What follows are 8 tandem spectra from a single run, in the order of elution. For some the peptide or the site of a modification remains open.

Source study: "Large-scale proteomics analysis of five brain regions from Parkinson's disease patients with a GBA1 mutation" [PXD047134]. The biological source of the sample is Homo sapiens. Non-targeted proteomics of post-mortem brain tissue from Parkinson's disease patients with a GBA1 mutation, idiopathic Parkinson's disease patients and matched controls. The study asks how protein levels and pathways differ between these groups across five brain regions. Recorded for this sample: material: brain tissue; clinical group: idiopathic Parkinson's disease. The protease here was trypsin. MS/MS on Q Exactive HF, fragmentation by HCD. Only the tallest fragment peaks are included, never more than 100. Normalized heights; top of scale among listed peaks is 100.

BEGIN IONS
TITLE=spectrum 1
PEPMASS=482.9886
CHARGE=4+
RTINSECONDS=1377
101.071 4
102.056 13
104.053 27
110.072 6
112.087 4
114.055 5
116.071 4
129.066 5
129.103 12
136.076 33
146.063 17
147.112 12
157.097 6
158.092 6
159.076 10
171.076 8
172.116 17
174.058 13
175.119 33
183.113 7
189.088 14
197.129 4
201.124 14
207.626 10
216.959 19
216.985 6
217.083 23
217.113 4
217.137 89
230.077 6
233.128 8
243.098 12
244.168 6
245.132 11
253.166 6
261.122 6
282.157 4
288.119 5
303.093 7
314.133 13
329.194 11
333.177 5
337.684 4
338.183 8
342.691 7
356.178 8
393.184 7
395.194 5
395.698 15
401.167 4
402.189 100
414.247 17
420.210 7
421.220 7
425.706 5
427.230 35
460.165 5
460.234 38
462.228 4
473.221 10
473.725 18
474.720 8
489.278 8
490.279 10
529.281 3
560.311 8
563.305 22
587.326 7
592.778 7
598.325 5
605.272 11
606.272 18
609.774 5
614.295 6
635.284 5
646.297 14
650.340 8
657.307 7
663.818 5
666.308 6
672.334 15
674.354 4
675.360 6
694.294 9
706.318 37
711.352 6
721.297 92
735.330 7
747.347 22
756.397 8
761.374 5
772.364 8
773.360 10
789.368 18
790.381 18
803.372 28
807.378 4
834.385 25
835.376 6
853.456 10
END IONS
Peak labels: 175.119 y1 +R, 414.247 y4 +PAA, 207.626 y4^2+, 560.311 b6, 666.308 b13^2+, 158.092 y1-17, 592.778 b12-18^2+, 657.307 b13-18^2+, 706.318 b14-17^2+, 102.056 immonium E, 110.072 immonium H, 112.087 immonium R-17
Shortlist:
#1 KSVSSASEHSTTEPSPAAR (60%)
#2 something unlisted (40%)
Probable second peptide in the scan: MIDGESGEK (2+, m/z 483.22): 147.112 y1, 245.132 b2, 333.177 y3, 420.210 y4, 606.272 y6, 721.297 y7, 834.385 y8

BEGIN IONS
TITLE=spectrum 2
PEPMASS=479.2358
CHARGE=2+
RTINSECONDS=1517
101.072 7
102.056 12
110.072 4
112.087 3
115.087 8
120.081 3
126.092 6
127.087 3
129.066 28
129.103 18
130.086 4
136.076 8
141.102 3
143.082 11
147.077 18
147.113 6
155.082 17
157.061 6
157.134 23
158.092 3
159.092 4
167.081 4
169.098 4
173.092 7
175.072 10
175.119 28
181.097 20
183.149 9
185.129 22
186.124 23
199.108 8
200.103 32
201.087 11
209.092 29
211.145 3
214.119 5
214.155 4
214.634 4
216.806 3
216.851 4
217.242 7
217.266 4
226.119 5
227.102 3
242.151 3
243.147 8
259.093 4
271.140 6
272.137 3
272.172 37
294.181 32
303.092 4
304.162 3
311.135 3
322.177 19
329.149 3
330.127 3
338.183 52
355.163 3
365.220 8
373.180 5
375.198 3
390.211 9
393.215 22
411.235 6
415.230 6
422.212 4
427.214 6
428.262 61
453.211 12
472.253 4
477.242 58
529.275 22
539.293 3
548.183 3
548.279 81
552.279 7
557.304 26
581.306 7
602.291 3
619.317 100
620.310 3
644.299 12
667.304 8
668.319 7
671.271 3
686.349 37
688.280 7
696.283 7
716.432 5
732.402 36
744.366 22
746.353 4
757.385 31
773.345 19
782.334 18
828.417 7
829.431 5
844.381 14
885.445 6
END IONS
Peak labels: 175.119 y1 +R, 304.162 y2 +E, 375.198 y3 +A, 472.253 y4 +P, 529.275 y5 +G, 644.299 y6 +D, 773.345 y7 +E, 844.381 y8 +A, 185.129 b2 +LA, 158.092 y1-17, 157.134 a2, 102.056 immonium E, 112.087 immonium R-17
Shortlist:
#1 LAEDGPAER (90%)
Explained intensity: 13% | Taxon: Homo sapiens
Probable second peptide in the scan: AGAAEEPGVR (2+, m/z 478.74): 129.066 b2, 200.103 b3, 271.140 b4, 428.262 y4, 557.304 y5, 686.349 y6, 757.385 y7, 828.417 y8, 885.445 y9

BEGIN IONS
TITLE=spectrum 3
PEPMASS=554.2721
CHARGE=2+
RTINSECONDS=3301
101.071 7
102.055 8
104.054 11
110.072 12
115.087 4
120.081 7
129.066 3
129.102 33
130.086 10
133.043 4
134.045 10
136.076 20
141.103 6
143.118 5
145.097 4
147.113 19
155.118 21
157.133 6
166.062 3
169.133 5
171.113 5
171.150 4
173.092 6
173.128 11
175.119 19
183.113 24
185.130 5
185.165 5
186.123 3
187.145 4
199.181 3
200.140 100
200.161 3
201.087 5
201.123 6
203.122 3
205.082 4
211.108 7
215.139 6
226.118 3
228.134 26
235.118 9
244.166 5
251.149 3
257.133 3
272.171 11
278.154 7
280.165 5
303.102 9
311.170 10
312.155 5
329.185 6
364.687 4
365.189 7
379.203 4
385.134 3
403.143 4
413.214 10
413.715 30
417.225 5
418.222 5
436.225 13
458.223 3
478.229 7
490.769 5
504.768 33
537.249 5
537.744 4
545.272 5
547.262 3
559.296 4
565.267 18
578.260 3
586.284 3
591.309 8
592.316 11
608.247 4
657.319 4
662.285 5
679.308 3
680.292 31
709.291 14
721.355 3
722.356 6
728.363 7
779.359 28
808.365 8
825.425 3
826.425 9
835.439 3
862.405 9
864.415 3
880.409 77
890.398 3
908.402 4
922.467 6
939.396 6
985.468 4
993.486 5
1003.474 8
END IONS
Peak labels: 147.113 y1 +K, 278.154 y2 +M, 379.203 y3 +T, 436.225 y4 +G, 565.267 y5 +E, 680.292 y6 +D, 779.359 y7 +V, 880.409 y8 +T, 993.486 y9 +L, 228.134 b2 +NL, 329.185 b3 +T, 129.102 y1-18, 130.086 y1-17, 547.262 y5-18, 662.285 y6-18, 862.405 y8-18, 211.108 b2-17, 311.170 b3-18, 312.155 b3-17, 200.140 a2, 545.272 precursor-18^2+, 173.128 TV-28 internal, 183.113 TV-18 internal, 187.145 LT-28 internal, 201.123 TV internal, 215.139 LT internal, 102.055 immonium E, 104.054 immonium M
Shortlist:
#1 NLTVDEGTMK (99%)
Explained intensity: 50% | Taxon: Homo sapiens

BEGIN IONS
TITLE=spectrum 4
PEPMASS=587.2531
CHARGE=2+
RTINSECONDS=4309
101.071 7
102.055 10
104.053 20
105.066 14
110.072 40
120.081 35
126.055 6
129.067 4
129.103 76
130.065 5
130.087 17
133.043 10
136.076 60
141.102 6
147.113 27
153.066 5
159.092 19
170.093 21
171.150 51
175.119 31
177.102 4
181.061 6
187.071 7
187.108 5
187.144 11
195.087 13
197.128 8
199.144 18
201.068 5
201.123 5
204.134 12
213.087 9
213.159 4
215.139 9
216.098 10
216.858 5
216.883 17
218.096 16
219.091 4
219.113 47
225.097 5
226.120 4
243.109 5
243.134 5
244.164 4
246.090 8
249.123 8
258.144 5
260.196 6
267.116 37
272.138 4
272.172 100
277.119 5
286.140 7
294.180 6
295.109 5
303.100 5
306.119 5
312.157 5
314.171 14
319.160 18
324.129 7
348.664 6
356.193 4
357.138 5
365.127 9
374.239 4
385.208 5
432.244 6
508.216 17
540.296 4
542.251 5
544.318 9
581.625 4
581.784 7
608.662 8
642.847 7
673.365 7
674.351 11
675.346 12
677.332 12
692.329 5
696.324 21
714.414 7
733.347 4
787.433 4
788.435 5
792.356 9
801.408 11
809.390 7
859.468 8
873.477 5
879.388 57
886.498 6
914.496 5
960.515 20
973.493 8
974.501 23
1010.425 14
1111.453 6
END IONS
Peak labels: 175.119 y1 +R, 677.332 y5, 792.356 y6 +D, 879.388 y7 +S, 1010.425 y8 +M, 295.109 b2 +YM, 267.116 a2, 102.055 immonium E, 104.053 immonium M, 136.076 immonium Y
Shortlist:
#1 YMSDEMLER (98%)
Explained intensity: 19% | Taxon: Homo sapiens
Probable second peptide in the scan: VVDALGNAIDGK (2+, m/z 586.32): 147.113 y1, 199.144 b2, 204.134 y2, 314.171 b3, 319.160 y3, 385.208 b4, 432.244 y4, 674.351 y7, 787.433 y8, 973.493 y10

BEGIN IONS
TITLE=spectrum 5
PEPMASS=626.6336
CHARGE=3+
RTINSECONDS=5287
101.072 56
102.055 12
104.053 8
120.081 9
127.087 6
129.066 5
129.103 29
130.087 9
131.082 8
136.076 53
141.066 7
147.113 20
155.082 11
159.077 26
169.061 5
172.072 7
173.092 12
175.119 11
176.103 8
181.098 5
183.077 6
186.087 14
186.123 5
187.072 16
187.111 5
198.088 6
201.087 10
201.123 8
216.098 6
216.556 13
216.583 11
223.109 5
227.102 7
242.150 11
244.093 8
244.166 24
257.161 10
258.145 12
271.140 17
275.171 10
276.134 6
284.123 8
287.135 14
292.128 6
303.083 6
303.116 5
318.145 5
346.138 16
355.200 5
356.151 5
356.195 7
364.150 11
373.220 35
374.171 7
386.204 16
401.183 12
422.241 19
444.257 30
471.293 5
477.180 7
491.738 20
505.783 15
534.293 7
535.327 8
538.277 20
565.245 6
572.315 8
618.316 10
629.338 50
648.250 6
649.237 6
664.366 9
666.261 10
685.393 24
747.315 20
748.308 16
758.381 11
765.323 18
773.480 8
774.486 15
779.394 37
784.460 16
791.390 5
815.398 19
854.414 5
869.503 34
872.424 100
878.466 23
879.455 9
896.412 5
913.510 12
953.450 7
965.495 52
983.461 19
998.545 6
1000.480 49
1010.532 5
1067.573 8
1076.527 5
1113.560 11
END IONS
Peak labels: 175.119 y1 +R, 373.220 y3 +PT, 187.111 y3^2+, 444.257 y4 +A, 572.315 y5 +Q, 629.338 y6 +G, 758.381 y7 +E, 815.398 y8 +G, 872.424 y9 +G, 1000.480 y10 +Q, 1113.560 y11 +L, 201.087 b2 +EA, 364.150 b3 +Y, 666.261 b6 +MGN, 765.323 b7 +V, 356.195 y3-17, 854.414 y9-18, 983.461 y10-17, 491.738 y10-18^2+, 183.077 b2-18, 346.138 b3-18, 477.180 b4-18, 648.250 b6-18, 747.315 b7-18, 102.055 a1, 173.092 a2, 172.072 GN internal, 186.087 QG internal, 242.150 LQ internal, 271.140 GNV internal, 101.072 immonium Q, 104.053 immonium M, 136.076 immonium Y
Shortlist:
#1 EAYMGNVLQGGEGQAPTR (99%)
Explained intensity: 46% | Taxon: Homo sapiens
Probable second peptide in the scan: GEGPEVDVNLPK (2+, m/z 627.32): 147.113 y1, 187.072 b2, 244.093 b3, 244.166 y2, 471.293 y4, 685.393 y6, 784.460 y7, 1067.573 y10

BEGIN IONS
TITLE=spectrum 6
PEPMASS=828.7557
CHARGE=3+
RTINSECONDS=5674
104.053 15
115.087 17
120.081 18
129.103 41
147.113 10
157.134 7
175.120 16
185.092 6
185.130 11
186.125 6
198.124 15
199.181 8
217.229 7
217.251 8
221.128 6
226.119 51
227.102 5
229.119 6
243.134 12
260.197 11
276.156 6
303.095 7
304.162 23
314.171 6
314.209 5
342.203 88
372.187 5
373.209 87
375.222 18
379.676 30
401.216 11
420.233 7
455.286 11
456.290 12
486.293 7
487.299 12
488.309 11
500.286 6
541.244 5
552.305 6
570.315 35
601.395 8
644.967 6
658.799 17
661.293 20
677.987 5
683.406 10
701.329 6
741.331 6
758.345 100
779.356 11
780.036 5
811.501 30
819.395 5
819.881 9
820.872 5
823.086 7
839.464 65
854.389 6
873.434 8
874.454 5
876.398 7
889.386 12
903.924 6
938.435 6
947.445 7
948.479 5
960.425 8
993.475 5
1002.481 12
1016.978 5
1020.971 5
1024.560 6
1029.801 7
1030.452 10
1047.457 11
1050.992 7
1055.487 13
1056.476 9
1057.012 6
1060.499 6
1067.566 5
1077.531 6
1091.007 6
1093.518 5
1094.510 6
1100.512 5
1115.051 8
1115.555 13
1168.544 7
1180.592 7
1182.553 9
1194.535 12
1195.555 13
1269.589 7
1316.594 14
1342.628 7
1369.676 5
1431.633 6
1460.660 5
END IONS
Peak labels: 175.120 y1 +R, 304.162 y2 +E, 401.216 y3 +P, 500.286 y4 +V, 839.464 y7 +PLE, 420.233 y7^2+, 1024.560 y9 +GK, 570.315 y10^2+ +D, 1369.676 y12 +TE, 372.187 b3 +KQD, 873.434 b8, 1002.481 b9 +E, 1115.555 b10 +L, 1460.660 b13 +TED, 120.081 b2-18^2+, 823.086 precursor-17^3+
Shortlist:
#1 KQDTGETIELTEDGKPLEVPER (99%)
Explained intensity: 19% | Taxon: Homo sapiens

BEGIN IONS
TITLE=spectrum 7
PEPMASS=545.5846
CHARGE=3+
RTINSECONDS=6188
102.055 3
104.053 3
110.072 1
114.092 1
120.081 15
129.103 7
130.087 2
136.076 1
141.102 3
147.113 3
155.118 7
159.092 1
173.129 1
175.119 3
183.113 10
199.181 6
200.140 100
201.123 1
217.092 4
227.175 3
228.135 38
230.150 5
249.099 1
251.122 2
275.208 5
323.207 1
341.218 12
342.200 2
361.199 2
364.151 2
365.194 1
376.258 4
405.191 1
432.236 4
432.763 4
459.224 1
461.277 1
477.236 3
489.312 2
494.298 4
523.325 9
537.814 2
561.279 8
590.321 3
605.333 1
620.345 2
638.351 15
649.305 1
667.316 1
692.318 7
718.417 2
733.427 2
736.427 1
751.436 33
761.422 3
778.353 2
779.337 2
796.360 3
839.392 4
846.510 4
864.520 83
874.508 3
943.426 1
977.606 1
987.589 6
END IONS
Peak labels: 175.119 y1 +R, 361.199 y2 +W, 432.236 y3 +A, 561.279 y4 +E, 692.318 y5 +M, 839.392 y6 +F, 365.194 b3 +QHV, 667.316 b7, 796.360 b8 +E, 943.426 b9 +F, 249.099 b2-17, 405.191 b4-17, 649.305 b7-18, 778.353 b8-18, 779.337 b8-17, 102.055 immonium E, 104.053 immonium M, 110.072 immonium H, 120.081 immonium F, 159.092 immonium W
Shortlist:
#1 QHVGSSAEFMEAWR (90%)
Explained intensity: 13% | Taxon: Homo sapiens
Probable second peptide in the scan: NILIDFTKK (2+, m/z 546.33): 147.113 y1, 228.135 b2, 275.208 y2, 341.218 b3, 376.258 y3, 523.325 y4, 638.351 y5, 751.436 y6, 864.520 y7, 977.606 y8

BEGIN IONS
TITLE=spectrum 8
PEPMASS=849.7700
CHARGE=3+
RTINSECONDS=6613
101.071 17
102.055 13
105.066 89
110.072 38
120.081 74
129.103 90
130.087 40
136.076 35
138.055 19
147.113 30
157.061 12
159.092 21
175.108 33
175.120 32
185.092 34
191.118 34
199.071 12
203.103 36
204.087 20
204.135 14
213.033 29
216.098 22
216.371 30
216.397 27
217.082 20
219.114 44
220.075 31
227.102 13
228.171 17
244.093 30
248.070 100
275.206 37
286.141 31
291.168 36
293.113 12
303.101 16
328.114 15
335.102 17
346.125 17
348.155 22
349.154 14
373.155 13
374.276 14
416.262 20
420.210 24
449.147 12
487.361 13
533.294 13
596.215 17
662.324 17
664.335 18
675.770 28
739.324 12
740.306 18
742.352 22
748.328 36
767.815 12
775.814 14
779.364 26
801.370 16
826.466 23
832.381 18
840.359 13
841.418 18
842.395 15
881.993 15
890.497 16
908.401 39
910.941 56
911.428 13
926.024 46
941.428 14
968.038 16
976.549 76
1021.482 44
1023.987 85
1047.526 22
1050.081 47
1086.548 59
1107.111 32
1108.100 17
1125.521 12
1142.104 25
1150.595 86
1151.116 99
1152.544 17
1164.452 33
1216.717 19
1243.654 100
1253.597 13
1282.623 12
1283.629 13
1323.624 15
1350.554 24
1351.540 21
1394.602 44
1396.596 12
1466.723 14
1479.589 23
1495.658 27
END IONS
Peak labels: 147.113 y1 +K, 275.206 y2 +K, 374.276 y3 +V, 487.361 y4 +L, 1216.717 y11, 826.466 y15^2+, 890.497 y16^2+ +Q, 926.024 y17^2+ +A, 976.549 y18^2+ +T, 1050.081 y19^2+ +F, 1107.111 y20^2+ +N, 248.070 b2 +SC[Carbamidomethyl], 335.102 b3 +S, 449.147 b4 +N, 596.215 b5 +F, 129.103 y1-18, 130.087 y1-17, 881.993 y16-17^2+, 968.038 y18-17^2+, 1142.104 y21-17^2+, 220.075 a2, 349.154 SNF internal, 101.071 immonium Q, 102.055 immonium E, 110.072 immonium H, 120.081 immonium F
Shortlist:
#1 SC[Carbamidomethyl]SNFTAQALNHGTETEVLLVKK (99%)
Explained intensity: 30% | Taxon: Homo sapiens